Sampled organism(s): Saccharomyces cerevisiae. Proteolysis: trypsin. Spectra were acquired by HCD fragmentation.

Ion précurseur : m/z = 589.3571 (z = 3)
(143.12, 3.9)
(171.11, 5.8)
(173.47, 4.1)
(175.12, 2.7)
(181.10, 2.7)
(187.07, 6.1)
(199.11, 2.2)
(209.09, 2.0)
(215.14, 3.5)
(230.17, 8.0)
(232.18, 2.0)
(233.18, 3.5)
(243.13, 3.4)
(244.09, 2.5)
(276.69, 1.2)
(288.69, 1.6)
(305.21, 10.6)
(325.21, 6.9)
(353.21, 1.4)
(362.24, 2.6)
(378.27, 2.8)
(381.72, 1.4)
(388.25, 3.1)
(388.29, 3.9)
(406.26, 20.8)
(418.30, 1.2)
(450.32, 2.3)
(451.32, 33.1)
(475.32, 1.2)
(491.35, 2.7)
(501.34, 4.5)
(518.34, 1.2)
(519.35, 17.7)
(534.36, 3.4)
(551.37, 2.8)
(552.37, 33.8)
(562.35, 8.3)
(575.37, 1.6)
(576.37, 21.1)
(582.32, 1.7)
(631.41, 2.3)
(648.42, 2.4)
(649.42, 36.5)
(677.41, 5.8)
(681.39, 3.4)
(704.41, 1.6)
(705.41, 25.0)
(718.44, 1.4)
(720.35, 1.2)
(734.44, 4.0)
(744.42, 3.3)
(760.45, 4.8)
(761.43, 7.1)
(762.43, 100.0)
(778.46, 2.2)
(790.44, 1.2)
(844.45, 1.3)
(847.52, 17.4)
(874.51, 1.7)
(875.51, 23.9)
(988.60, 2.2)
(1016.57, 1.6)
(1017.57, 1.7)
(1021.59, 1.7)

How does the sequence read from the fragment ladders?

The uncharged mass of the precursor at m/z 589.3571 (3+) is 1765.049 Da.

The y ions, taken from the C-terminus, build up from water plus a proton (19.018):
y1 451.32: +432.30 = K(+304.21)
y2 552.37: +101.05 = T
y3 649.42: +97.05 = P
y4 778.46: +129.04 = E
From the final y ion to the whole peptide (MH+): 987.60 = an open gap

With a proton (1.007) as the starting point, the b ladder from the N-terminus reads:
b1 406.26: +405.25 = T with the terminal +304.21
b2 519.35: +113.09 = L/I
b3 576.37: +57.02 = G
b4 705.41: +129.04 = E
b5 762.43: +57.02 = G
b6 875.51: +113.08 = L/I
b7 988.60: +113.09 = L/I

The match is [iTRAQ8plex]-TLGEGILEPTK[iTRAQ8plex] (calculated mass 1765.045 Da). Telling L from I takes more than these masses.

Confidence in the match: 99%
Peak annotations: 143.12 -> internal LG-CO | 171.11 -> internal LG | 181.10 -> internal PT-H2O | 187.07 -> internal GE | 199.11 -> internal PT | 215.14 -> internal LE-CO | 243.13 -> internal LE | 244.09 -> internal GEG | 276.69 -> y2²⁺ | 305.21 -> tag ion | 325.21 -> y3²⁺ | 378.27 -> a1 | 406.26 -> b1 | 451.32 -> y1 | 491.35 -> a2 | 501.34 -> b2-H2O | 519.35 -> b2 | 534.36 -> y2-H2O | 552.37 -> y2 | 576.37 -> b3 | 631.41 -> y3-H2O | 649.42 -> y3 | 677.41 -> a4 | 705.41 -> b4 | 734.44 -> a5 | 744.42 -> b5-H2O | 760.45 -> y4-H2O | 761.43 -> y4-NH3 | 762.43 -> b5 | 778.46 -> y4 | 847.52 -> a6 | 874.51 -> y5-NH3 | 875.51 -> b6 | 988.60 -> b7